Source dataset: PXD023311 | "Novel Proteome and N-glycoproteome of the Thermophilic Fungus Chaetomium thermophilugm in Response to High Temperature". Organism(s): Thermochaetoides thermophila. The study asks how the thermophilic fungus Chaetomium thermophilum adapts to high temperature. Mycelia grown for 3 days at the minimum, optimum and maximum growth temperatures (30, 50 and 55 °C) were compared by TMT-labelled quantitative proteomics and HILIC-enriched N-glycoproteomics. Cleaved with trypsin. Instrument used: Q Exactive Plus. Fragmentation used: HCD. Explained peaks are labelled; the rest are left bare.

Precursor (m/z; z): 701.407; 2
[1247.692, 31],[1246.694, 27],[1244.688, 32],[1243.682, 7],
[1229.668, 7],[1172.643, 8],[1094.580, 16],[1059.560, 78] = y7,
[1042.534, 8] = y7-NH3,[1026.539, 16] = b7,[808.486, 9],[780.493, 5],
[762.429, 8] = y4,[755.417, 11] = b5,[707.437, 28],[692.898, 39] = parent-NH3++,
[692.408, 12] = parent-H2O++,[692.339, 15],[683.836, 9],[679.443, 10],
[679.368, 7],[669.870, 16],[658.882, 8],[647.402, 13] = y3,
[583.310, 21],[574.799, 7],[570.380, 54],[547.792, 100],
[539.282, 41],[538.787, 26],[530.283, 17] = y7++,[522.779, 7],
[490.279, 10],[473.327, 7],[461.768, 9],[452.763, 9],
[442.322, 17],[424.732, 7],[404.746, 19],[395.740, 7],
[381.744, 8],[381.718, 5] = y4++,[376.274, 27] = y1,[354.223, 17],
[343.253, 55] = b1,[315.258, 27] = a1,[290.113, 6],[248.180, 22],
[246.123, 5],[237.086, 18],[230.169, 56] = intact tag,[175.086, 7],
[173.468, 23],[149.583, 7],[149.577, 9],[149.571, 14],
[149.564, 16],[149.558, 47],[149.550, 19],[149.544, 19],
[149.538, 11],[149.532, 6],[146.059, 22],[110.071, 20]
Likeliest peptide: [+229.1629]-LPAEDRDK[+229.1629]
Confidence: highly likely, 85%
Chemical formula: C55[13C]8H106N14[15N]2O19 | Calculated mass: 1400.8029 Da | Explained intensity: 30% | Bonds covered: 4 of 7 | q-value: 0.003 | Protein match: Elongation factor 2 (CTHT_0033570, G0S5T7) | Residues: 309-316 | Protein's organism: Chaetomium thermophilum | Order not fixed by the main ion series: P2-E4, R6-D7